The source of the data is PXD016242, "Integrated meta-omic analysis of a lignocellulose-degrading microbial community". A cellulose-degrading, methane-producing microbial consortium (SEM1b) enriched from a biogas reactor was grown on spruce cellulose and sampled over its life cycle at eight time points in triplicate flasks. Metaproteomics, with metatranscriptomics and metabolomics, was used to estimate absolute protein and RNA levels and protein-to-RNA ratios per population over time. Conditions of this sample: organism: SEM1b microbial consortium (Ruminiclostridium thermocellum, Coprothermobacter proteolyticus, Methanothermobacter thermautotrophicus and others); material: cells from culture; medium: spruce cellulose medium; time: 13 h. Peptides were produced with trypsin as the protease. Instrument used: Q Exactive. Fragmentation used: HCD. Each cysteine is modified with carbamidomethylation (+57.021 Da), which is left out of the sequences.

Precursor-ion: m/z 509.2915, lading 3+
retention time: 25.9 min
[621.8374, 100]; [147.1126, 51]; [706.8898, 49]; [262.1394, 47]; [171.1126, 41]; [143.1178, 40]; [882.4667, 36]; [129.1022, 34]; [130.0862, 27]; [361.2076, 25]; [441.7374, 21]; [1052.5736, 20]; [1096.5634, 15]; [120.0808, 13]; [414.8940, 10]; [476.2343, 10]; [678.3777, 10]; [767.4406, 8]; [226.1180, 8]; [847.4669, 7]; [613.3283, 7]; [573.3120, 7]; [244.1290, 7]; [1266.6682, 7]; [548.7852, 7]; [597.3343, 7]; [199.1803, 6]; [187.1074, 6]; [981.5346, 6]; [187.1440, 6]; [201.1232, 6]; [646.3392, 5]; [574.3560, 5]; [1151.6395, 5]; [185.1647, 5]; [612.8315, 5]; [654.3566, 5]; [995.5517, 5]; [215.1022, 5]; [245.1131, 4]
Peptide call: IGLPTRLEGIDVDK
Confidence: confident, 99%
Molecular formula: C67H116N18O22; Precursor mass error: +1.0 ppm; Matched intensity: 73%; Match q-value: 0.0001; Species: Acetivibrio thermocellus; Neutral mass: 1524.853 Da
What each peak is:
[621.8374, 100] = y11++; [147.1126, 51] = y1; [706.8898, 49] = y13++; [262.1394, 47] = y2; [171.1126, 41] = b2; [143.1178, 40] = a2; [882.4667, 36] = n/a; [129.1022, 34] = y1-H2O; [130.0862, 27] = y1-NH3; [361.2076, 25] = y3; [441.7374, 21] = n/a; [1052.5736, 20] = n/a; [1096.5634, 15] = n/a; [120.0808, 13] = n/a; [414.8940, 10] = y11+++; [476.2343, 10] = y4; [678.3777, 10] = y12++; [767.4406, 8] = n/a; [226.1180, 8] = n/a; [847.4669, 7] = n/a; [613.3283, 7] = y11-NH3++; [573.3120, 7] = y10++; [244.1290, 7] = y2-H2O; [1266.6682, 7] = n/a; [548.7852, 7] = n/a; [597.3343, 7] = internal PTRLE; [199.1803, 6] = n/a; [187.1074, 6] = internal DV-CO; [981.5346, 6] = n/a; [187.1440, 6] = n/a; [201.1232, 6] = n/a; [646.3392, 5] = y6; [574.3560, 5] = n/a; [1151.6395, 5] = n/a; [185.1647, 5] = n/a; [612.8315, 5] = y11-H2O++; [654.3566, 5] = internal PTRLEG; [995.5517, 5] = n/a; [215.1022, 5] = internal DV; [245.1131, 4] = y2-NH3